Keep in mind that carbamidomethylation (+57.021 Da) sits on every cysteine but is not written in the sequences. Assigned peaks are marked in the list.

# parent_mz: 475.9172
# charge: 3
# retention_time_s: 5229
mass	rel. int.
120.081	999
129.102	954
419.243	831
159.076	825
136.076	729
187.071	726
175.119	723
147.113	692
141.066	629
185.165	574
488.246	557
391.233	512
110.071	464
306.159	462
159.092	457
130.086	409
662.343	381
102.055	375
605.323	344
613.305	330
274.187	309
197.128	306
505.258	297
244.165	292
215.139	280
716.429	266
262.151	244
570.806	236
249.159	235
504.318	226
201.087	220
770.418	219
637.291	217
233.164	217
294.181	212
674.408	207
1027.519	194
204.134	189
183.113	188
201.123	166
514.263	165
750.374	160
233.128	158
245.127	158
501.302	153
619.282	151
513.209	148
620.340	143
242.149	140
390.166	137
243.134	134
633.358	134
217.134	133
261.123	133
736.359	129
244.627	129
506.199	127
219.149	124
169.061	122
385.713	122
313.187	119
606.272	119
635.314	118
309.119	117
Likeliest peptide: no reliable match
Precursor neutral mass: 1424.730 Da

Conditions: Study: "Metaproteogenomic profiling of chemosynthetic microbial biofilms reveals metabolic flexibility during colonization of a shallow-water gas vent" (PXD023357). Recorded for this sample: organism: microbial mat metagenome (Epsilon- and Gammaproteobacteria); material: filamentous microbial biofilm; setting: shallow-water marine gas vent, about 3 m depth; extract: total protein, Laemmli buffer and urea, in-gel trypsin digest; method: label-free nanoLC-MS/MS, C18, Q Exactive HF, data-dependent acquisition. Digestion of the proteins employed trypsin.